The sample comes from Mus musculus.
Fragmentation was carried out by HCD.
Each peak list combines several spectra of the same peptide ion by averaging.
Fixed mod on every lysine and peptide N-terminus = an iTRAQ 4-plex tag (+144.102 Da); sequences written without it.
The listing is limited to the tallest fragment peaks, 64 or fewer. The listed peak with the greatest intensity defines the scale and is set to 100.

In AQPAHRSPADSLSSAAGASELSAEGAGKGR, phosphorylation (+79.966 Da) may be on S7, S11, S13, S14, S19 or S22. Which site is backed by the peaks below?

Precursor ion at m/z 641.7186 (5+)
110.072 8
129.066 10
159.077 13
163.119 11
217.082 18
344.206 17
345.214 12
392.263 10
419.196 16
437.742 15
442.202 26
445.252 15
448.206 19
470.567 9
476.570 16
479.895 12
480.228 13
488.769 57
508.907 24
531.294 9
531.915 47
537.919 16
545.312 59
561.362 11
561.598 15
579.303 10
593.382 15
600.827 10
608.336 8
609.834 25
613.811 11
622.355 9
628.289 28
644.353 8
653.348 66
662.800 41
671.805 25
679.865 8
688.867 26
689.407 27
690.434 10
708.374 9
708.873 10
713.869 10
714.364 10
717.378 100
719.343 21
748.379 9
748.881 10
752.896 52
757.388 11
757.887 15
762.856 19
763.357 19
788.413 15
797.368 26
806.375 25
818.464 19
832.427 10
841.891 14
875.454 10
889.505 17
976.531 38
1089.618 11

With the modification on S7 there is a fit to b10+++ at 419.196 and b10++ at 628.289; with it on S11 there is not. The assignment to S7 agrees with b11+++ at 448.206, b10++ at 628.289 and b11++ at 671.805, while the assignment to S13 does not. ion(s): b11+++ at 448.206, b10++ at 628.289 and b11++ at 671.805 | fits: S7 | does not fit: S14. AQPAHRS[Phospho]PADSLSSAAGASELSAEGAGKGR, with S7 as the site.

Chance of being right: 0.99
Fragment matches: Imm-H at 110.072; internal-AG at 129.066; internal-SA at 159.077; internal-SE at 217.082; b2 at 344.206; y6++ at 345.214; b10+++ at 419.196; b7-H3PO4++ at 437.742; y8++ at 445.252; b11+++ at 448.206; y9++ at 488.769; y10++ at 545.312; y4 at 561.362; b10-H3PO4++ at 579.303; y11-H2O++ at 600.827; y11++ at 609.834; b10++ at 628.289; y12++ at 653.348; b11-H2O++ at 662.800; b11++ at 671.805; y13-H2O++ at 679.865; y13++ at 688.867; y14-H2O++ at 708.374; y14-H2O++ M+1 at 708.873; y14++ at 717.378; b12-H2O++ at 719.343; y15++ at 752.896; b13-H2O++ at 762.856; b13-NH3++ at 763.357; y16++ at 788.413; b14-H2O++ at 806.375; y7 at 818.464; b15-H2O++ at 841.891; y18++ at 875.454; y8 at 889.505; y9 at 976.531; y10 at 1089.618